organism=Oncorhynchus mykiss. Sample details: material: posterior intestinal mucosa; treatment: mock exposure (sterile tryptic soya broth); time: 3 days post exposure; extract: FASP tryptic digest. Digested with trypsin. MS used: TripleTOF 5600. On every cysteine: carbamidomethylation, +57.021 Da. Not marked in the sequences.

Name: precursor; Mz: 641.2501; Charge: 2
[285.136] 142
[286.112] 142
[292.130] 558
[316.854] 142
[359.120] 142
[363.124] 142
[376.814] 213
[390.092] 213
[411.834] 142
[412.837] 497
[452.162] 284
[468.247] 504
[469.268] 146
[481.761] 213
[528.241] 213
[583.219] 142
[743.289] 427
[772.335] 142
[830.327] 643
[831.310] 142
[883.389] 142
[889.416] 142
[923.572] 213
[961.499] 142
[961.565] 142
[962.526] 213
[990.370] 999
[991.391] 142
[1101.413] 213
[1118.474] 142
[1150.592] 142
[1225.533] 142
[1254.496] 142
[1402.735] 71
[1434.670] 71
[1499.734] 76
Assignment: YQCSCDTGYK
Certainty: 90%
PTMs: only the fixed ones; Elemental formula: C52H76N14O20S2; Precursor mass error: +4.3 ppm; Bond coverage: 3 of 9
What each peak is:
[285.136] 142 "unknown"
[286.112] 142 "unknown"
[292.130] 558 "b2"
[316.854] 142 "unknown"
[359.120] 142 "unknown"
[363.124] 142 "unknown"
[376.814] 213 "unknown"
[390.092] 213 "unknown"
[411.834] 142 "unknown"
[412.837] 497 "unknown"
[452.162] 284 "b3"
[468.247] 504 "y4"
[469.268] 146 "unknown"
[481.761] 213 "unknown"
[528.241] 213 "unknown"
[583.219] 142 "unknown"
[743.289] 427 "unknown"
[772.335] 142 "unknown"
[830.327] 643 "unknown"
[831.310] 142 "unknown"
[883.389] 142 "unknown"
[889.416] 142 "unknown"
[923.572] 213 "unknown"
[961.499] 142 "unknown"
[961.565] 142 "unknown"
[962.526] 213 "unknown"
[990.370] 999 "y8"
[991.391] 142 "unknown"
[1101.413] 213 "unknown"
[1118.474] 142 "unknown"
[1150.592] 142 "unknown"
[1225.533] 142 "unknown"
[1254.496] 142 "unknown"
[1402.735] 71 "unknown"
[1434.670] 71 "unknown"
[1499.734] 76 "unknown"